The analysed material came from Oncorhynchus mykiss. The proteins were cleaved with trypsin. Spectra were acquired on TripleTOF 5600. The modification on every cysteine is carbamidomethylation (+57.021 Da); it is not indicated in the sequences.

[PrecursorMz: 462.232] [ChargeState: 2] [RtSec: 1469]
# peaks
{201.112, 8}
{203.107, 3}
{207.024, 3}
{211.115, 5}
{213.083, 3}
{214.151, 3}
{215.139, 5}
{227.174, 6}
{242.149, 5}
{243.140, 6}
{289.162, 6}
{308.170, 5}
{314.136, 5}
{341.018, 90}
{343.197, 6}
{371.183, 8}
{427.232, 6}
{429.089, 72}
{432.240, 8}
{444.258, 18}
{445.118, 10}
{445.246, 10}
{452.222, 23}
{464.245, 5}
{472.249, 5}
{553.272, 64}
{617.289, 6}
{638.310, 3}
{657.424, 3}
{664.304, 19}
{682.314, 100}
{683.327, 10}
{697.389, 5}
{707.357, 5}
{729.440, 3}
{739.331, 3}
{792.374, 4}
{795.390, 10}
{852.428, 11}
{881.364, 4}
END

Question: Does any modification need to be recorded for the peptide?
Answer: No, there is none to report.

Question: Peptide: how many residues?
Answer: Residue count: 8.

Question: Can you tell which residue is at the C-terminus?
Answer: Arginine, i.e. R.

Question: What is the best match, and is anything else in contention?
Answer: AGIETYNR, 99%

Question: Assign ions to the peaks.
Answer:
242.149,b3
289.162,y2
452.222,y3
472.249,b5
553.272,y4
617.289,b6-H2O
664.304,y5-H2O
682.314,y5
795.390,y6
852.428,y7

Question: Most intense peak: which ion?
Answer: The peak at m/z 682.314 is the ion y5, which here means the last 5 residues (ETYNR), charge 1+.

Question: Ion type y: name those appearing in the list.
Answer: y2, y3, y4, y5, y6 and y7.

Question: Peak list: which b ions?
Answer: b3 and b5.

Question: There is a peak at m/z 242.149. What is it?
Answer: That peak, m/z 242.149, is b3: the first 3 residues (AGI), charge 1+.